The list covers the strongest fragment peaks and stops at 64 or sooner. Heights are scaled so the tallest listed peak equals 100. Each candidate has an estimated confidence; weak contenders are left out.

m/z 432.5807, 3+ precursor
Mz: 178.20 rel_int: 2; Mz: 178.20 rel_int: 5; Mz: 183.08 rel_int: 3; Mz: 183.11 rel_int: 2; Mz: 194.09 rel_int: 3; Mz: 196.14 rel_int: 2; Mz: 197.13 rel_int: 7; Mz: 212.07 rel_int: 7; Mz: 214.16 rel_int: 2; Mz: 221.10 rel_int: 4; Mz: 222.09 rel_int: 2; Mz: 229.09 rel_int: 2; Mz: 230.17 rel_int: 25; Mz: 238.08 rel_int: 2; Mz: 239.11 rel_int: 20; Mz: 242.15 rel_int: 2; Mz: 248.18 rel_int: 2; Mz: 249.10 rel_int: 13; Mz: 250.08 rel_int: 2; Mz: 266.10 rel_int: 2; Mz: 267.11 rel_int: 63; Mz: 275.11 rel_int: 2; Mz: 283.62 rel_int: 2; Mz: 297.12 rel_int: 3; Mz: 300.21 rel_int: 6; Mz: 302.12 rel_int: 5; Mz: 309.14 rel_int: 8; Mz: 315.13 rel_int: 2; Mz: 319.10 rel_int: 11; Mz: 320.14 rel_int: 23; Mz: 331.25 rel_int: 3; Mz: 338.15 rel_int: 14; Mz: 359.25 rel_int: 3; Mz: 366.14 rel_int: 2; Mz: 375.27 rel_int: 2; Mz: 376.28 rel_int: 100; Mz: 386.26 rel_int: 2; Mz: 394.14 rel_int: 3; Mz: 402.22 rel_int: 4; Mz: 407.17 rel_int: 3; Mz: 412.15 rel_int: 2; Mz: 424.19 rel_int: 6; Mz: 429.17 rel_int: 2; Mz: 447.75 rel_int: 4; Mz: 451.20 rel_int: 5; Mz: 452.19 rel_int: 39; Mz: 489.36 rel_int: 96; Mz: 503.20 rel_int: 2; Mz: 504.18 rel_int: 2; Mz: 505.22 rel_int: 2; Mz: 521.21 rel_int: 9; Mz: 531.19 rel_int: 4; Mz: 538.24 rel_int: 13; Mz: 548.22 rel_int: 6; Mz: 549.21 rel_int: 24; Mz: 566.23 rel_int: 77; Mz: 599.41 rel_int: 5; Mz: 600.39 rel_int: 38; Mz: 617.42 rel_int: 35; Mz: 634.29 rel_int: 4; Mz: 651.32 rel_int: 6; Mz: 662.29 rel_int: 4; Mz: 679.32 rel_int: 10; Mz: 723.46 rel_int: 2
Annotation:
y1	376.28
y2	489.36
y3	617.42
b2	267.11
b3	338.15
b4	452.19
b5	566.23
b5++	283.62
b6	679.32
y1-NH3	359.25
y3-H2O	599.41
y3-NH3	600.39
b2-H2O	249.10
b3-H2O	320.14
b5-H2O	548.22
b5-NH3	549.21
b5-NH3++	275.11
b6-NH3	662.29
a2	239.11
a4	424.19
a5	538.24
a6	651.32
int(LQ-CO)	214.16
int(NN)	229.09
int(LQ)	242.15
int(EAN-H2O)	297.12
int(EAN)	315.13
int(EANN)	429.17
intact tag	230.17
Top hit: HEANNLQLK(tmt)
Certainty: 0.99
Mods: a TMT 6/10/11-plex tag on K9
Elemental formula: C53[13C]4H95N16[15N]O17
Calculated monoisotopic mass: 1294.7196 Da
Mass error: +0.5 ppm
Protein: Stress-induced-phosphoprotein 1 (Stip1, Q60864)
Position in protein: 101-109
Neutral mass: 1294.720 Da
Order taken from the database: H1-E2

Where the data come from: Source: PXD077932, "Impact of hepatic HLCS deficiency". The sample is from Mus musculus. Experimental condition: run type: fraction series; material: liver; genotype: Hlcs floxed; time: 24 h fasted; tmt mix: eGFP-injected control and iCre-injected Hlcs liver knockout; fraction: 21. Digested with trypsin. Which instrument and fragmentation? Orbitrap Fusion Lumos and HCD.